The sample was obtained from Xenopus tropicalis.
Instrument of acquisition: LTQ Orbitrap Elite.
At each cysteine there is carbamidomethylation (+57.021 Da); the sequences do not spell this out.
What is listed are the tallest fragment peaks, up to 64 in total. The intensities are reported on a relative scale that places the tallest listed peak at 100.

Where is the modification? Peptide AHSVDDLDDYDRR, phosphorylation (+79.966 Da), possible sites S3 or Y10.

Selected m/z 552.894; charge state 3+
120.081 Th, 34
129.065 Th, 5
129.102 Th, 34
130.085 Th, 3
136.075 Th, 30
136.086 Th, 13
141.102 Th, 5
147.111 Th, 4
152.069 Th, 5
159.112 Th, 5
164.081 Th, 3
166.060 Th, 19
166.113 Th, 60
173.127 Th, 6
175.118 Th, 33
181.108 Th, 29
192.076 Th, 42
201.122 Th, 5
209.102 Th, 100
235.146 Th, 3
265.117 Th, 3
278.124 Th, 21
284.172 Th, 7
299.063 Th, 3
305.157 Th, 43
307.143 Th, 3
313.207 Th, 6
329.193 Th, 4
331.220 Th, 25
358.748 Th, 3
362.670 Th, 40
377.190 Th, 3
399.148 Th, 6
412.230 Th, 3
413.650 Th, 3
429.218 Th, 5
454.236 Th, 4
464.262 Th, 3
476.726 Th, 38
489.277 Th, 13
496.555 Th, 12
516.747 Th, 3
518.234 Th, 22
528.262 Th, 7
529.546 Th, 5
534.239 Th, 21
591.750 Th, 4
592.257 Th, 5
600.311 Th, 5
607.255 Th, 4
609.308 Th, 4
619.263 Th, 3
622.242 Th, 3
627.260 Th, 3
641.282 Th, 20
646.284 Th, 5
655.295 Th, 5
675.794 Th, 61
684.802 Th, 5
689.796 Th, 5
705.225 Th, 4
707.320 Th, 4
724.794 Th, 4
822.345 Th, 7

y4++ at 305.157, y5++ at 362.670 and y7++ at 476.726: consistent with S3, not with Y10. The site is S3: AHS[+79.9663]VDDLDDYDRR.

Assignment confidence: 0.99
Annotation:
  136.075 immonium Y
  166.113 y2++
  175.118 y1+
  181.108 a2+
  209.102 b2+
  278.124 b3-H3PO4+
  305.157 y4++
  313.207 y2-H2O+
  331.220 y2+
  362.670 y5++
  377.190 b4-H3PO4+
  429.218 y3-NH3+
  476.726 y7++
  534.239 y8++
  591.750 y9++
  592.257 y9++ isotope
  609.308 y4+
  641.282 y10++
  675.794 y11-H3PO4++
  705.225 b6+
  724.794 y11++